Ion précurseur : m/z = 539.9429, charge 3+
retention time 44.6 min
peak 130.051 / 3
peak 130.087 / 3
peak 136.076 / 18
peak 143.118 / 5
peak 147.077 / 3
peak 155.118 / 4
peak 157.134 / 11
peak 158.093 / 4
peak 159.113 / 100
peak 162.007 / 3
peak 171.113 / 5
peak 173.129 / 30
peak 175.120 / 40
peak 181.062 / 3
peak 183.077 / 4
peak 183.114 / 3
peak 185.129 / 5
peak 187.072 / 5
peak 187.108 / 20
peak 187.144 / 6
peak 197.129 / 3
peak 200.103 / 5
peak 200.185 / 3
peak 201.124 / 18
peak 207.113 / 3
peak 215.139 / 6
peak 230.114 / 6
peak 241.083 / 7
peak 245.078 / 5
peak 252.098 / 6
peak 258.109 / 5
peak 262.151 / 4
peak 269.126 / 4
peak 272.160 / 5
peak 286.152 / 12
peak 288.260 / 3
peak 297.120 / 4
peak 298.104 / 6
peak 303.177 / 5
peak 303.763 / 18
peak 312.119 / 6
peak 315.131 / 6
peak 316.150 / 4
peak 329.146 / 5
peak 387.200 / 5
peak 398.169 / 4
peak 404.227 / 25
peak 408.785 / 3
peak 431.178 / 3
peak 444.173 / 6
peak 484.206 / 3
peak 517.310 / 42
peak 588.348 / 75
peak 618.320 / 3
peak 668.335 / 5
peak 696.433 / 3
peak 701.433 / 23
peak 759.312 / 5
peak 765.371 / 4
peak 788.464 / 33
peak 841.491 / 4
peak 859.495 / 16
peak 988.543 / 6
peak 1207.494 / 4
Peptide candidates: {"SVEDAQEASLALTQR": "99%"}
Molecular formula: C66H112N20O27; Theoretical neutral mass: 1616.8006 Da; Share of listed intensity explained: 80%; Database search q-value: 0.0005; Organism: Equus caballus; Neutral mass: 1616.807 Da; Residues whose order the peaks leave open: S1-V2, A5-Q6
Fragment ions: 159.113 a2 | 588.348 y5 | 517.310 y4 | 175.120 y1 | 788.464 y7 | 173.129 int. SL-CO | 404.227 y3 | 701.433 y6 | 187.108 b2 | 201.124 int. SL | 859.495 y8 | 286.152 y2-NH3 | 157.134 int. LA-CO | 315.131 int. DAQ | 988.543 y9 | 215.139 int. LT | 187.144 int. LT-CO | 230.114 int. TQ | 444.173 int. EDAQ | 187.072 int. DA | 185.129 int. LA | 200.103 int. AQ | 258.109 int. QE | 303.177 y2 | 329.146 int. AQE | 759.312 b7 | 245.078 int. ED | 387.200 y3-NH3 | 272.160 int. ASL | 158.093 y1-NH3 | 841.491 y8-H2O | 316.150 b3 | 484.206 b5-H2O | 431.178 b4 | 183.114 int. SL-H2O | 197.129 int. LT-H2O

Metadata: The analysed material came from Equus caballus. The sample: material: dental pulp of cheek tooth; extract: guanidine hydrochloride extract. The proteins had been digested by trypsin. MS used: Q Exactive HF.